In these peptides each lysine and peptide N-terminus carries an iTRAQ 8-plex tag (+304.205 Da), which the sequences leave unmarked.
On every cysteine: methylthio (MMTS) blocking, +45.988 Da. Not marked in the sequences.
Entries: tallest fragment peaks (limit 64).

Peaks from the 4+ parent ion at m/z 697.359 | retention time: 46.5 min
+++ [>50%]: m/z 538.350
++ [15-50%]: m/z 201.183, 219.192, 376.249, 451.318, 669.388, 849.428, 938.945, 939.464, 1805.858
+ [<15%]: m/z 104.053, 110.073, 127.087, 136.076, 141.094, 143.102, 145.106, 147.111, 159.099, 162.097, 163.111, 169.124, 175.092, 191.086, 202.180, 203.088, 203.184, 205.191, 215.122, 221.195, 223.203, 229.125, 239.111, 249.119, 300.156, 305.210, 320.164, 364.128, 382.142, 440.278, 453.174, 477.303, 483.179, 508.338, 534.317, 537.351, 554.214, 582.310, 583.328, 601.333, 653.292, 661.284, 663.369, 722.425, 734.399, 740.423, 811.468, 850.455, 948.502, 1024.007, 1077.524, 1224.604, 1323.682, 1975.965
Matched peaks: 451.318 [y(1)]; 538.350 [y(2)]; 669.388 [y(3)]; 740.423 [y(4)]; 811.468 [y(5)]; 376.249 [b(1)]; 477.303 [b(2)]; 534.317 [b(3)]; 663.369 [b(4)]; 734.399 [b(5)]; 849.428 [b(6)]; 948.502 [b(7)]; 1077.524 [b(8)]; 1224.604 [b(9)]; 1323.682 [b(10)]; 1805.858 [b(14)]; 938.945 [b(15)^2+]; 1975.965 [b(16)]; 1024.007 [b(17)^2+]; 722.425 [y(4)-H2O]; 453.174 [int(HEDA)]; 104.053 [imm. M]; 110.073 [imm. H]
Proposed sequence: ATGEADVEFVTHEDAVAAMSK (almost certain, 99%)
Mods: only the fixed ones
Protein: Heterogeneous nuclear ribonucleoprotein H3 (HNRNPH3, P31942)
Protein positions: 233-253
Taxon: Homo sapiens
Precursor neutral mass: 2785.407 Da

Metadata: The specimen is from Homo sapiens. Conditions of this sample: strain: Calu-3; material: cells. Peptides were generated by digestion with trypsin. Data were collected on TripleTOF 5600.